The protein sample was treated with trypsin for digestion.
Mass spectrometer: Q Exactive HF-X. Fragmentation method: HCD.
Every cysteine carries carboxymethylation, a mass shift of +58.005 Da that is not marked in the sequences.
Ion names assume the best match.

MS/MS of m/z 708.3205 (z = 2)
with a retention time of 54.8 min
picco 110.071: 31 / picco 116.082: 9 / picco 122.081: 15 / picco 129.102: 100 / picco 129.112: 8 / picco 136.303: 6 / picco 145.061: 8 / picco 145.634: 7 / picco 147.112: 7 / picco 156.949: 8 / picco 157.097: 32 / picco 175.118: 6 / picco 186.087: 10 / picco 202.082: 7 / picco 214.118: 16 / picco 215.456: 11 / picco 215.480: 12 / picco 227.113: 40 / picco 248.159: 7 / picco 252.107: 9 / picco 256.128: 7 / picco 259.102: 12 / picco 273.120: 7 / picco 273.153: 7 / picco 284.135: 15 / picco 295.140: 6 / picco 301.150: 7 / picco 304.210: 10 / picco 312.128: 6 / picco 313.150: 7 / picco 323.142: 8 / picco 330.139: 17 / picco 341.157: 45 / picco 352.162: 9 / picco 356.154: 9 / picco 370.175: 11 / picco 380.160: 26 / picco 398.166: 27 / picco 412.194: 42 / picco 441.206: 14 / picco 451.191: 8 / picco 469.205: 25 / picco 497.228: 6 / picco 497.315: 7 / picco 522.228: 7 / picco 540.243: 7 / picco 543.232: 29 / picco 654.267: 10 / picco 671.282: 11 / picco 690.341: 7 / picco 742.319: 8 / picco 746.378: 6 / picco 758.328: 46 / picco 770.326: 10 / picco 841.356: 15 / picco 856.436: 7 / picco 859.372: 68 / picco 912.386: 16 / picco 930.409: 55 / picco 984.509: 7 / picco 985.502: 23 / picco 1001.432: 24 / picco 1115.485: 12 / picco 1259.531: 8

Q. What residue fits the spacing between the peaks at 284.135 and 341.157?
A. A residue mass of 57.021, that of glycine (G), matches the observed gap of 57.022.

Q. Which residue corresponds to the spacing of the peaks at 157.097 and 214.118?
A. The spacing of 57.021 matches glycine (G), whose residue mass is 57.021.

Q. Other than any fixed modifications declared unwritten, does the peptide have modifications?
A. No.

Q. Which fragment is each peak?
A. 227.113 -> y2 +HA, 284.135 -> y3 +G, 341.157 -> y4 +G, 412.194 -> y5 +A, 543.232 -> y6 +M, 758.328 -> y8 +SQ, 859.372 -> y9 +T, 930.409 -> y10 +A, 1115.485 -> y12 +NA, 1259.531 -> y14 +GS, 157.097 -> b2 +GV, 214.118 -> b3 +G, 301.150 -> b4 +S, 654.267 -> y7-NH3, 841.356 -> y9-H2O, 398.166 -> b5-NH3, 469.205 -> b6-NH3, 540.243 -> b7-NH3, 129.102 -> a2, 145.061 -> internal GS, 186.087 -> internal NA, 202.082 -> internal SN, 252.107 -> internal GGH, 259.102 -> internal GSN, 273.120 -> internal SNA, 330.139 -> internal GSNA, 110.071 -> imm(H)

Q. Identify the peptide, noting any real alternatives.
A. GVGSNAATSQMAGGHA
Confidence: firm

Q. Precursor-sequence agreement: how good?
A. The error is +0.4 ppm, given a calculated m/z of 708.3202.

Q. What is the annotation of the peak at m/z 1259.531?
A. The ion y14 gives the peak at m/z 1259.531; it corresponds to the last 14 residues (GSNAATSQMAGGHA), charge 1+.